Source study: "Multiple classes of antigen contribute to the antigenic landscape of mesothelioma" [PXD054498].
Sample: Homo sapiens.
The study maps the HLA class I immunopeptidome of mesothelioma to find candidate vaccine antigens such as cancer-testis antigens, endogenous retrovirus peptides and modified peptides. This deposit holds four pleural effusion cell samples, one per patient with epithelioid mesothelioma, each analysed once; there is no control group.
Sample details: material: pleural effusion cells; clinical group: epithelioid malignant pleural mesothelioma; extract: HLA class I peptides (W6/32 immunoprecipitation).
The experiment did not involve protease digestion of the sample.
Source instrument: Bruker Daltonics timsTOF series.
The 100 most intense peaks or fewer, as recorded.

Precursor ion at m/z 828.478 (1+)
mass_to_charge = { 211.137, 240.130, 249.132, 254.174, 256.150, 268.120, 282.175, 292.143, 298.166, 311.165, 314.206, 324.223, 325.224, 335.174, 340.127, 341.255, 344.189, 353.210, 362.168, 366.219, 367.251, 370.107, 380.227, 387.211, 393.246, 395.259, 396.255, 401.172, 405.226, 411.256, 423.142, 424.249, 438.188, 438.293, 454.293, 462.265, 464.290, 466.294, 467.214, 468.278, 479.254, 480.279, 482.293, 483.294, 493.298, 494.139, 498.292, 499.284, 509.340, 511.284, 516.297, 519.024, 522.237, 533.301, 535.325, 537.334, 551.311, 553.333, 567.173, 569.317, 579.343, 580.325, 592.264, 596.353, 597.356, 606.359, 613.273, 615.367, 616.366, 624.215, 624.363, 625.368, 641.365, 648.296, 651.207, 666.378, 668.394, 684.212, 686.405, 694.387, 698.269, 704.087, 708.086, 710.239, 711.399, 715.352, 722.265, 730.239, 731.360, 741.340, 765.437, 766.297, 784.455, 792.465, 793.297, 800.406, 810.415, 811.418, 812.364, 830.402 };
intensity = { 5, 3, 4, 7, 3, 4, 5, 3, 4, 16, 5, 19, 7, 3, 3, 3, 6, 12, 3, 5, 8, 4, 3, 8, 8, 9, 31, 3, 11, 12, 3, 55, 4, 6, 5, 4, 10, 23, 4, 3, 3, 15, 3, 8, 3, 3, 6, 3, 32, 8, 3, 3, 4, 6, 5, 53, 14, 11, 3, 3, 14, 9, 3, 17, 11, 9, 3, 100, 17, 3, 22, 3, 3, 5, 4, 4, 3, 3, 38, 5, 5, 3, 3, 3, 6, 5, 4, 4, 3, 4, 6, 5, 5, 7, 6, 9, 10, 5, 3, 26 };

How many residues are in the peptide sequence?
Residue count: 9.

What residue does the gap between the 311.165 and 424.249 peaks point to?
The peaks are 113.084 apart, matching leucine or isoleucine (L/I) with residue mass 113.084.

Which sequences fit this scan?
* AAAPIISSV - 0.90
* PVNLISSV - 0.10
More than one sequence is compatible with the scan.

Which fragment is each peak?
y3	292.143
y4	405.226
y6	615.367
y7	686.405
b4	311.165
b5	424.249
b6	537.334
b7	624.363
b8	711.399
y4-H2O	387.211
y7-H2O	668.394
b7-H2O	606.359
a5	396.255
a6	509.340
internal AAP	240.130
internal API	282.175
internal IIS	314.206
internal PII	324.223
internal AAPI	353.210
internal APII	395.259
internal PIIS	411.256
internal PIISS	498.292
internal PII M+1	325.224
y6 M+1	616.366
b7 M+1	625.368

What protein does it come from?
Polyphosphoinositide phosphatase (FIG4, Q92562), residues 4 to 12.